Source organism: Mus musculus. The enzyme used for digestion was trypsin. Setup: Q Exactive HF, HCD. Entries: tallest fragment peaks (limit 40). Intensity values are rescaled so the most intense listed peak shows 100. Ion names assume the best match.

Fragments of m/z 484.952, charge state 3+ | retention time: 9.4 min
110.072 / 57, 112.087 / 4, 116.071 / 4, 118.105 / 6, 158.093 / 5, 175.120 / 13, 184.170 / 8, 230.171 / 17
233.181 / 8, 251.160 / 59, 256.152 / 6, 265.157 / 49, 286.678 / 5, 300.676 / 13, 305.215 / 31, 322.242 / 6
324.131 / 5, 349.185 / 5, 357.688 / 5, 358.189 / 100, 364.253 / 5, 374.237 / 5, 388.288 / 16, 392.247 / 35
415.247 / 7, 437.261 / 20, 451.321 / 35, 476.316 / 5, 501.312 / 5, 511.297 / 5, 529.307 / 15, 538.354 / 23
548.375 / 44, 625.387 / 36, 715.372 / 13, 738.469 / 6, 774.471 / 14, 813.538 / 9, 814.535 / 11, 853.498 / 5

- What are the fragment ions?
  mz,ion
451.321,y1 +K[+304.2071]
538.354,y2 +S
625.387,y3 +S
738.469,y4 +L
853.498,y5 +D
392.247,b1 +[+304.2071]-S
529.307,b2 +H
265.157,b2^2
300.676,b3^2 +A
715.372,b4 +D
358.189,b4^2
511.297,b2-H2O
256.152,b2-H2O^2
349.185,b4-H2O^2
364.253,a1
501.312,a2
324.131,int. HAD
110.072,immonium H
305.215,intact tag

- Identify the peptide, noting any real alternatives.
  [+304.2071]-SHADLSSK[+304.2071]
Chance of being right: 99%

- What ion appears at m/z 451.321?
  The signal at m/z 451.321 corresponds to y1, namely the last residue (K), charge 1+.